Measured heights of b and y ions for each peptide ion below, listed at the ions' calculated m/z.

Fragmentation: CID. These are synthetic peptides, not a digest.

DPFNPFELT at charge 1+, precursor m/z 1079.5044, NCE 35
[474.1983,3] <b4+>
[571.2511,1] <b5+>
[606.3134,16] <y5+>
[718.3195,2] <b6+>
[720.3563,4] <y6+>
[847.3621,38] <b7+>
[960.4462,100] <b8+>

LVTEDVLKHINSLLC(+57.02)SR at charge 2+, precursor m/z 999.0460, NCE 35
[422.1816,4] <y3+>
[535.2657,4] <y4+>
[550.2875,2] <y9++>
[558.2770,8] <b5+>
[614.3350,3] <y10++>
[648.3497,3] <y5+>
[657.3454,9] <b6+>
[670.8770,2] <y11++>
[720.4112,8] <y12++>
[735.3818,9] <y6+>
[770.4294,9] <b7+>
[777.9247,7] <y13++>
[788.4589,1] <b14++>
[842.4460,6] <y14++>
[849.4247,29] <y7+>
[868.4742,2] <b15++>
[892.9698,17] <y15++>
[898.5244,6] <b8+>
[911.9902,1] <b16++>
[942.5040,4] <y16++>
[962.5088,30] <y8+>
[1035.5834,1] <b9+>
[1099.5677,100] <y9+>
[1148.6674,12] <b10+>
[1227.6626,28] <y10+>
[1262.7103,4] <b11+>
[1340.7467,17] <y11+>
[1349.7423,2] <b12+>
[1439.8152,3] <y12+>
[1462.8264,3] <b13+>
[1554.8420,3] <y13+>
[1575.9105,4] <b14+>
[1822.9731,1] <b16+>

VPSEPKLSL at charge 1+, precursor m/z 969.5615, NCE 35
[413.2031,8] <b4+>
[460.3130,4] <y4+>
[510.2558,1] <b5+>
[557.3657,100] <y5+>
[638.3508,26] <b6+>
[686.4083,6] <y6+>
[751.4349,52] <b7+>
[773.4404,16] <y7+>
[838.4669,57] <b8+>
[870.4931,14] <y8+>

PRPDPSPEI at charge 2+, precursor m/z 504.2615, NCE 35
[254.1611,3] <b2+>
[261.1445,1] <y2+>
[358.1973,79] <y3+>
[374.1928,8] <b7++>
[438.7141,66] <b8++>
[445.2293,2] <y4+>
[466.2408,45] <b4+>
[542.2820,35] <y5+>
[563.2936,3] <b5+>
[650.3256,100] <b6+>
[747.3784,1] <b7+>
[754.3618,3] <y7+>
[876.4210,34] <b8+>

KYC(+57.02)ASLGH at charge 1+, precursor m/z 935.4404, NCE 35
[292.1656,2] <b2+>
[326.1823,2] <y3+>
[413.2143,8] <y4+>
[452.1962,6] <b3+>
[484.2514,9] <y5+>
[523.2333,9] <b4+>
[610.2654,13] <b5+>
[644.2820,28] <y6+>
[723.3494,80] <b6+>
[780.3709,100] <b7+>
[807.3454,47] <y7+>

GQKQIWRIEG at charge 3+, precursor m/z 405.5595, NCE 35
[157.5948,6] <b3++>
[186.0873,23] <b2+>
[205.0819,8] <y2+>
[221.6241,3] <b4++>
[278.1661,23] <b5++>
[314.1823,6] <b3+>
[318.1660,11] <y3+>
[330.6768,32] <y5++>
[371.2057,51] <b6++>
[387.2189,48] <y6++>
[442.2408,21] <b4+>
[449.2563,25] <b7++>
[474.2671,58] <y4+>
[505.7983,58] <b8++>
[515.2957,99] <y8++>
[555.3250,15] <b5+>
[570.3196,100] <b9++>
[579.3250,3] <y9++>
[660.3464,84] <y5+>
[773.4304,3] <y6+>